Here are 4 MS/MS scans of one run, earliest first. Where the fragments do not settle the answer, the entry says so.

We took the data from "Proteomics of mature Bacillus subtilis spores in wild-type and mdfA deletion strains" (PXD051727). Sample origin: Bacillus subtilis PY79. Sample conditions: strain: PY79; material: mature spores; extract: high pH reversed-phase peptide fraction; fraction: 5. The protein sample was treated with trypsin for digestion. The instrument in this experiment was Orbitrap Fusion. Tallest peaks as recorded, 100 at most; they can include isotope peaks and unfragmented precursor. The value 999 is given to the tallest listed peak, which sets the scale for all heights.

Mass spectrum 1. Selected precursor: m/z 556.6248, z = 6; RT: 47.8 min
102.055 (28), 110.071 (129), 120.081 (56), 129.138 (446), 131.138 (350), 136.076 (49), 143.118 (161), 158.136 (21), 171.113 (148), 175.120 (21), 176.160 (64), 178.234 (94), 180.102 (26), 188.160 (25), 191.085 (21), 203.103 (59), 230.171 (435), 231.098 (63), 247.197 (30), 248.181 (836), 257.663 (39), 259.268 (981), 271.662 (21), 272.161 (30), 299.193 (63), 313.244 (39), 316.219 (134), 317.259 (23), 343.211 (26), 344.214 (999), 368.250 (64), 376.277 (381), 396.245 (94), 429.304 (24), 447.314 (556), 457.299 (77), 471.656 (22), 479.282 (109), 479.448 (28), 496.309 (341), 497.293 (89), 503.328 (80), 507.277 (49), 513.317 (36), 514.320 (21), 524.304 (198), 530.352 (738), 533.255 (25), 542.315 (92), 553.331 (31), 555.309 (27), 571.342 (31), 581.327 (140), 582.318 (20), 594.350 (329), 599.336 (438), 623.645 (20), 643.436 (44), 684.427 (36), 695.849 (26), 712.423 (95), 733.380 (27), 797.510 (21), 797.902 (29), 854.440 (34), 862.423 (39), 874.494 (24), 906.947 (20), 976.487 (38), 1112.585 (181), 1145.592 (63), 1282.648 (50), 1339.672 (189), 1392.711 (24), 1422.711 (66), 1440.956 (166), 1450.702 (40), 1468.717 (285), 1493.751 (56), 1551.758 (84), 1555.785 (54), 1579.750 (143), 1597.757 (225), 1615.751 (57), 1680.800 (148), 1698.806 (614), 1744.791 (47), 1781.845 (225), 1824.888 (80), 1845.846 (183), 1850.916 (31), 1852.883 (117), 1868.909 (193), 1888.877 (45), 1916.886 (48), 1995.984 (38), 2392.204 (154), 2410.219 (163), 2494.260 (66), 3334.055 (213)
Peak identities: none
Peptide: unknown

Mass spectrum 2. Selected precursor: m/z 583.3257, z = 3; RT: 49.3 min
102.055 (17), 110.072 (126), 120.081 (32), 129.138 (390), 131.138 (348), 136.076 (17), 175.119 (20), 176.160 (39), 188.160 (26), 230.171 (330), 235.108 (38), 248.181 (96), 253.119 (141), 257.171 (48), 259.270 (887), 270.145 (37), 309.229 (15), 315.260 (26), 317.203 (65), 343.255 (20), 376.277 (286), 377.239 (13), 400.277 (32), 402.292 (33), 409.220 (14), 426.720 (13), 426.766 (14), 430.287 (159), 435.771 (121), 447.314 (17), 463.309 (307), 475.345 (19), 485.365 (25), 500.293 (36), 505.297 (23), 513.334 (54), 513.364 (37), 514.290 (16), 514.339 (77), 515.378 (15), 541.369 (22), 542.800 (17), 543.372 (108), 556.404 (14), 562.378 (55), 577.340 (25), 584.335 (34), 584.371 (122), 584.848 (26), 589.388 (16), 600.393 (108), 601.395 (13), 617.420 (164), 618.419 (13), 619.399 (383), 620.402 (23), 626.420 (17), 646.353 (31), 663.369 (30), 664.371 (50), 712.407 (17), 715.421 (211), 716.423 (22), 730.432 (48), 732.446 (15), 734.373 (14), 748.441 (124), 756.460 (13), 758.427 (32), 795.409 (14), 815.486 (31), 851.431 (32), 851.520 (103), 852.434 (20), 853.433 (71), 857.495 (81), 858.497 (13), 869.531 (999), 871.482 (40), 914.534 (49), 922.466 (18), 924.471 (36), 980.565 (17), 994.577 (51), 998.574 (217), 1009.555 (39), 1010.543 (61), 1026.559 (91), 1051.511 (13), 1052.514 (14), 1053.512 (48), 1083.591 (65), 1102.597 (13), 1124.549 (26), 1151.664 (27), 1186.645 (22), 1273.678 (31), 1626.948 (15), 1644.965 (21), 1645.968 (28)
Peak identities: 102.055 imm(E) | 110.072 imm(H) | 120.081 imm(F) | 129.138 reporter | 131.138 reporter | 230.171 intact tag | 257.171 y2^2 | 376.277 y1 | 377.239 b1 | 505.297 b2 | 513.334 y2 | 626.420 y3 | 663.369 b4 | 851.431 b6 | 852.434 b6 iso1 | 922.466 b7 | 1051.511 b8 | 1052.514 b8 iso1
Peptide: [TMT6plex]-FQASMGAEAIHK[TMT6plex] 0.90

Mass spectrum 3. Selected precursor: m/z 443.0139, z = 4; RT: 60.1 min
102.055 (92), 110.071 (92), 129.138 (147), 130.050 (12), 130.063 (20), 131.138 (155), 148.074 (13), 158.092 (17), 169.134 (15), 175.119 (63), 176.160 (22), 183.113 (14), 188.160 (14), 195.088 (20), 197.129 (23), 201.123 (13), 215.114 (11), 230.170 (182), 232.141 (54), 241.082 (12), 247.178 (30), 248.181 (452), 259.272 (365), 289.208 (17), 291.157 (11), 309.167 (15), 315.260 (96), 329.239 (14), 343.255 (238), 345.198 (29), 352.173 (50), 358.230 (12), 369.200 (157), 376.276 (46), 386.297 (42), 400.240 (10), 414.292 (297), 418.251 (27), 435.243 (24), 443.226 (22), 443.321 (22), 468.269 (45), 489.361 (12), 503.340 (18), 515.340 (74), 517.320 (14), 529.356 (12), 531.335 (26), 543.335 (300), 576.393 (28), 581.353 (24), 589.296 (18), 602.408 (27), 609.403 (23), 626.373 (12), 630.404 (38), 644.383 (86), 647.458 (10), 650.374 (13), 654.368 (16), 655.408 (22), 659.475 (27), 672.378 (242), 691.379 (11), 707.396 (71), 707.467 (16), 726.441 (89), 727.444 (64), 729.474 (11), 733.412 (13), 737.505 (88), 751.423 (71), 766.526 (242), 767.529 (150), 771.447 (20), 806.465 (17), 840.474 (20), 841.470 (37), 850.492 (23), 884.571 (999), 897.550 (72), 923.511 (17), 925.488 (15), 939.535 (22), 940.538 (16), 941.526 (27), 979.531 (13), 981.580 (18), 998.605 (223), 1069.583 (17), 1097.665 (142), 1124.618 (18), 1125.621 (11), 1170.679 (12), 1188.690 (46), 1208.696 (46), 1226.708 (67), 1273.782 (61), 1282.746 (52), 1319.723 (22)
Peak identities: none
Peptide: unidentified

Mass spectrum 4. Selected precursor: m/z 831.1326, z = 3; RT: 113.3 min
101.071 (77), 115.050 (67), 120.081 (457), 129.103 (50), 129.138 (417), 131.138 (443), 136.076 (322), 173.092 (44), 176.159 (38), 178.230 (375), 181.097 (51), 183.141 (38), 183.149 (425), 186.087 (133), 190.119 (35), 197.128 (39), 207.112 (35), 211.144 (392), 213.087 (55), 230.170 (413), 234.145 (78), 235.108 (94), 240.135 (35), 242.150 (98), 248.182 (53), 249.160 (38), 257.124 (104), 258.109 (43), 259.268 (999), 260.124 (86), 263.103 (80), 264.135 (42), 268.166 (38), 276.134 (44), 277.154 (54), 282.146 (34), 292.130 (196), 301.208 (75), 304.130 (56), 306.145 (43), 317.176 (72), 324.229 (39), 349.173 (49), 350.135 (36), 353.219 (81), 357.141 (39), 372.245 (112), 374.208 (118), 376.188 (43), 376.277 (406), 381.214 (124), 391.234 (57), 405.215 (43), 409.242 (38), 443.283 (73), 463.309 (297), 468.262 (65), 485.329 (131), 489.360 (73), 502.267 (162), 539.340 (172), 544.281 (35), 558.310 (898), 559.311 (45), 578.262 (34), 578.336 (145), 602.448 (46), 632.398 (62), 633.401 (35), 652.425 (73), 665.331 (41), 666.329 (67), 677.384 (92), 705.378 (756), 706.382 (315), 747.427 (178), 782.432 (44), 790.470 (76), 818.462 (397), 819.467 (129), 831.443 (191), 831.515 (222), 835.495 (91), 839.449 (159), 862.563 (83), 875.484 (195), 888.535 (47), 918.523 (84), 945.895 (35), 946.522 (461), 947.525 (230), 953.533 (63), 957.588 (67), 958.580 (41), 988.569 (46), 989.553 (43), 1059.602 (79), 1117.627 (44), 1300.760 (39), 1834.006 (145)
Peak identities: none
Peptide: no confident match